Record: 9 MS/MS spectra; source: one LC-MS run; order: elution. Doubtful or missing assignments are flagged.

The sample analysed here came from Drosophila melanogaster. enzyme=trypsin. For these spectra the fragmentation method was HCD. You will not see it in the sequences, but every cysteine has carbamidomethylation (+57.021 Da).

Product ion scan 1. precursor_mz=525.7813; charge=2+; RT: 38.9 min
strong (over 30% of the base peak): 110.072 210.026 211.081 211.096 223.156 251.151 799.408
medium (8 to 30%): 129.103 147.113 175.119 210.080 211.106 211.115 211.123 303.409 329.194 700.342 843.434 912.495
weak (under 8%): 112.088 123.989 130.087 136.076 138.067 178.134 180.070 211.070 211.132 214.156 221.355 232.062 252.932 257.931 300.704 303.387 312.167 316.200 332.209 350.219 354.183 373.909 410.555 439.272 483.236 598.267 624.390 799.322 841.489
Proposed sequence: HIVQNEGPR as its M+1 isotope (prob. 0.99)
PTMs: none
Bonds covered: 5 of 8
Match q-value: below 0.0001
Labelled peaks: y1 = 175.119; y3 = 329.194; y6 = 700.342; y7 = 799.408; y8 = 912.495; b2 = 251.151; b3 = 350.219; y3-NH3 = 312.167; b3-H2O = 332.209; a2 = 223.156; Imm-H = 110.072; Imm-R-NH3 = 112.088

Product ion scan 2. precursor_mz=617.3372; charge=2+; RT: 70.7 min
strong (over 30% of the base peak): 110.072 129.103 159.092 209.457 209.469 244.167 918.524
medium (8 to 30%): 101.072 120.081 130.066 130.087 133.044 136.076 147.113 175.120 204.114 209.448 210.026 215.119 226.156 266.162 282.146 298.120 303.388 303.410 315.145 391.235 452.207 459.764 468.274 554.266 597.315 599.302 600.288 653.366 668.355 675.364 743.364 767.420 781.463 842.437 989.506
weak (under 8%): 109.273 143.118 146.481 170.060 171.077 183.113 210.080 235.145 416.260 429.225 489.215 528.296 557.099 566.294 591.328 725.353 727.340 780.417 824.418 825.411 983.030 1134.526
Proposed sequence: WQHKYVFPK as its M+1 isotope (prob. 0.99)
PTMs: none
Bonds covered: 7 of 8
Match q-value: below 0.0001
Labelled peaks: y1 = 147.113; y2 = 244.167; y3 = 391.235; y5 = 653.366; y6 = 781.463; y7 = 918.524; y7++ = 459.764; b2 = 315.145; b3 = 452.207; b5 = 743.364; b6 = 842.437; b7 = 989.506; y1-H2O = 129.103; y1-NH3 = 130.087; y2-H2O = 226.156; b2-NH3 = 298.120; b5-H2O = 725.353; b6-H2O = 824.418; b6-NH3 = 825.411; internal HK = 266.162; internal HKY = 429.225; internal HKYV = 528.296; Imm-Q = 101.072; Imm-H = 110.072; Imm-F = 120.081; Imm-Y = 136.076; Imm-W = 159.092

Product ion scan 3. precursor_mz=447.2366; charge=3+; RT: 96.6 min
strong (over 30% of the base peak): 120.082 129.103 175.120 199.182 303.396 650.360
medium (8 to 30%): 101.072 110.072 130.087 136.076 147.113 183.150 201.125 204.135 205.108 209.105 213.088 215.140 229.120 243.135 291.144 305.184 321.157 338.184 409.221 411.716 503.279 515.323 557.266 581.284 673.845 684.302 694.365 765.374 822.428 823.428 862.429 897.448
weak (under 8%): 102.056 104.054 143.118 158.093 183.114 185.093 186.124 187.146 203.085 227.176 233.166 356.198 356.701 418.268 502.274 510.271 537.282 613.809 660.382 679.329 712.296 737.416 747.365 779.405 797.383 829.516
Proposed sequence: unidentified

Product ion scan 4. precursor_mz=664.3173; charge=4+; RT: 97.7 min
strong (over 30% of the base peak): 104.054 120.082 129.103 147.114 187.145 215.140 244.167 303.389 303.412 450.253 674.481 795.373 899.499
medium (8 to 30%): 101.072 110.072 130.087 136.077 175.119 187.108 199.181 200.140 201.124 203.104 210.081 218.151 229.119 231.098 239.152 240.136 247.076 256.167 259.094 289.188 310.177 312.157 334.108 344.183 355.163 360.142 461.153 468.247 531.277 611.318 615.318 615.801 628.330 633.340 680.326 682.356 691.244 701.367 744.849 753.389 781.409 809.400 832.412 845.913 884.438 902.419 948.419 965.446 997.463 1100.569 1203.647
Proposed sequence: QKDIFSMDVTEEESDPREVEAAK as its M+1 isotope (prob. 0.90)
PTMs: none
Bonds covered: 10 of 22
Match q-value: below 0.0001
Labelled peaks: y1 = 147.114; y2 = 218.151; y3 = 289.188; y8 = 899.499; y8++ = 450.253; y11++ = 615.801; y12++ = 680.326; y13++ = 744.849; y14++ = 795.373; y16++ = 902.419; b8 = 965.446; y1-H2O = 129.103; y1-NH3 = 130.087; y2-H2O = 200.140; y2-NH3 = 201.124; y6-H2O = 628.330; b2-H2O = 239.152; b2-NH3 = 240.136; b3-NH3 = 355.163; b4-NH3 = 468.247; b5-NH3 = 615.318; b6-H2O = 701.367; b7-H2O = 832.412; b8-NH3 = 948.419; a1 = 101.072; internal TE-CO = 203.104; internal DI = 229.119; internal TE = 231.098; internal MD = 247.076; internal EE = 259.094; internal SMD = 334.108; internal TEE = 360.142; internal EESD = 461.153; internal PREVE = 611.318; internal PREVEA = 682.356; Imm-M = 104.054; Imm-F = 120.082

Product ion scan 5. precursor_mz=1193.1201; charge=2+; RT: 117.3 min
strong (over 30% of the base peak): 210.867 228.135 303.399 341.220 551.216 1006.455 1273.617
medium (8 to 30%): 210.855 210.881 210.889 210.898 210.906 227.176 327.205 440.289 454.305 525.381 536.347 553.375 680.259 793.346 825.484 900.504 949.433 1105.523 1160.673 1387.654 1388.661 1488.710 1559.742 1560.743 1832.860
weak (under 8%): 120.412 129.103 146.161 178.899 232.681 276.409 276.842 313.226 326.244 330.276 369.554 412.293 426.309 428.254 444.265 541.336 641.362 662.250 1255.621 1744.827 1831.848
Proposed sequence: LNILVSNAATNPAVGGVLECDEK as its M+1 isotope (prob. 0.99)
PTMs: only the fixed ones
Bonds covered: 15 of 22
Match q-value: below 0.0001
Labelled peaks: y4 = 551.216; y5 = 680.259; y6 = 793.346; y8 = 949.433; y9 = 1006.455; y10 = 1105.523; y12 = 1273.617; y13 = 1387.654; y14 = 1488.710; y15 = 1559.742; y17 = 1744.827; y18 = 1831.848; b2 = 228.135; b3 = 341.220; b4 = 454.305; b5 = 553.375; b8 = 825.484; y1-H2O = 129.103; y5-H2O = 662.250; b5-NH3 = 536.347; a3 = 313.226; a4 = 426.309; a5 = 525.381; internal IL = 227.176; internal ILV = 326.244; internal GGVL = 327.205; internal NILV = 440.289; y13 isotope = 1388.661; y15 isotope = 1560.743; y18 isotope = 1832.860

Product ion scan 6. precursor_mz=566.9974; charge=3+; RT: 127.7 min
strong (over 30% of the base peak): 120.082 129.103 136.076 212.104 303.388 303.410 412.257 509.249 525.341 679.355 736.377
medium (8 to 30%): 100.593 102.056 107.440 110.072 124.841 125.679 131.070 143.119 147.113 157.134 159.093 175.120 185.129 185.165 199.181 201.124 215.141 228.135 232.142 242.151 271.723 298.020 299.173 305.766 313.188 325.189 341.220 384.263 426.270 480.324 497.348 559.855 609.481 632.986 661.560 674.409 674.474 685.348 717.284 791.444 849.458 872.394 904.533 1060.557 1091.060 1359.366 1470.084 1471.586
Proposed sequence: IAGAVILPNLGGIYNGR as its M+1 isotope (prob. 0.99)
PTMs: none
Bonds covered: 12 of 16
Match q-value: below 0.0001
Labelled peaks: y1 = 175.120; y2 = 232.142; y4 = 509.249; y6 = 679.355; y7 = 736.377; y8 = 849.458; y10 = 1060.557; b2 = 185.129; b3 = 242.151; b4 = 313.188; b5 = 412.257; b6 = 525.341; a2 = 157.134; a5 = 384.263; a6 = 497.348; internal GAV = 228.135; internal AGAV = 299.173; internal LPN = 325.189; internal GAVI = 341.220; Imm-Y = 136.076

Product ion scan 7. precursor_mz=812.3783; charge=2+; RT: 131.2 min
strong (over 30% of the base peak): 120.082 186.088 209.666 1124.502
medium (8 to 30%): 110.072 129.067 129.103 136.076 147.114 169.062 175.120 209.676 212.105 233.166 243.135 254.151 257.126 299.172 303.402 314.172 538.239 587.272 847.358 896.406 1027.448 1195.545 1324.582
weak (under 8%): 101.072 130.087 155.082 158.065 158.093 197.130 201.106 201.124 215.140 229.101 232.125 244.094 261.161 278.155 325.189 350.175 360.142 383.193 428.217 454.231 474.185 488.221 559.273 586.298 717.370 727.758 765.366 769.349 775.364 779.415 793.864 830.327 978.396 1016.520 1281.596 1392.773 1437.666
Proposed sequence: GQLEAPMMNLMEMK as its M+1 isotope (prob. 0.99)
PTMs: none
Bonds covered: 10 of 13
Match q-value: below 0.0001
Labelled peaks: y1 = 147.114; y2 = 278.155; y4 = 538.239; y6 = 765.366; y7 = 896.406; y8 = 1027.448; y9 = 1124.502; y10 = 1195.545; y11 = 1324.582; y12 = 1437.666; b2 = 186.088; b3 = 299.172; b4 = 428.217; y1-H2O = 129.103; y1-NH3 = 130.087; b2-NH3 = 169.062; a2 = 158.093; internal LEA = 314.172; internal PMM = 360.142; internal PMMN = 474.185; internal NLME = 488.221; internal PMMNL = 587.272; Imm-Q = 101.072

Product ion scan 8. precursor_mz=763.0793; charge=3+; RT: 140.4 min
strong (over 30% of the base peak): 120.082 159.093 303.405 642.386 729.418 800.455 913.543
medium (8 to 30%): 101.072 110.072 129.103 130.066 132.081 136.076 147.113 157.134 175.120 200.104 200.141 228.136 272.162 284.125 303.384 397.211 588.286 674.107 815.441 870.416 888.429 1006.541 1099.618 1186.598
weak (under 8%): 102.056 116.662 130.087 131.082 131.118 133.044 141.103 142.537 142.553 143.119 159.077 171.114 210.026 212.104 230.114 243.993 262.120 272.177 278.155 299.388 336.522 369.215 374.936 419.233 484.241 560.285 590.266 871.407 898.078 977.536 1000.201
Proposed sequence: SALCGVTAGAVAQWLASPADLVK as its M+2 isotope (prob. 0.90)
PTMs: only the fixed ones
Bonds covered: 10 of 22
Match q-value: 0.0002
Labelled peaks: y1 = 147.113; y6 = 642.386; y7 = 729.418; y8 = 800.455; y9 = 913.543; y10 = 1099.618; b2 = 159.077; b3 = 272.162; b6 = 588.286; b10 = 888.429; b13 = 1186.598; y1-H2O = 129.103; y1-NH3 = 130.087; b10-H2O = 870.416; a2 = 131.082; a6 = 560.285; internal AV-CO = 143.119; internal AV = 171.114; internal AQ = 200.104; internal TAG-H2O = 212.104; internal GAV = 228.136; internal TAG = 230.114; internal PAD = 284.125; internal LASP = 369.215; internal PADL = 397.211; Imm-Q = 101.072; Imm-C(cam) = 133.044; Imm-W = 159.093

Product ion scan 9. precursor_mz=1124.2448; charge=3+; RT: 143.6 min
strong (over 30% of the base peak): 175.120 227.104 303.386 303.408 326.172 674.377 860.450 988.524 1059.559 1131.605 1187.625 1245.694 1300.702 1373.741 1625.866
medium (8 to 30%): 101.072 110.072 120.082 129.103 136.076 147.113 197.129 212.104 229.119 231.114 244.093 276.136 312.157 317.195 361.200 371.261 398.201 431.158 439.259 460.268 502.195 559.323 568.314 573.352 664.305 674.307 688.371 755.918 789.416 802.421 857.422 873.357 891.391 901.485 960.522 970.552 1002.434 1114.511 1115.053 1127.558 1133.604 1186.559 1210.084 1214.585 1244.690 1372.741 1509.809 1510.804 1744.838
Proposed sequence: GDYTQVVNHLSMASQLPEVLQASVNDIVWR as its M+1 isotope (prob. 0.99)
PTMs: none
Bonds covered: 15 of 29
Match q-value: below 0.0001
Labelled peaks: y1 = 175.120; y2 = 361.200; y3 = 460.268; y4 = 573.352; y5 = 688.371; y6 = 802.421; y7 = 901.485; y8 = 988.524; y9 = 1059.559; y10 = 1187.625; y11 = 1300.702; y14 = 1625.866; b6 = 664.305; b10 = 1127.558; b11 = 1214.585; b16 = 1744.838; y13-H2O = 1510.804; y13-H2O++ = 755.918; internal PEV = 326.172; internal LPEV = 439.259; Imm-Q = 101.072; Imm-H = 110.072; Imm-Y = 136.076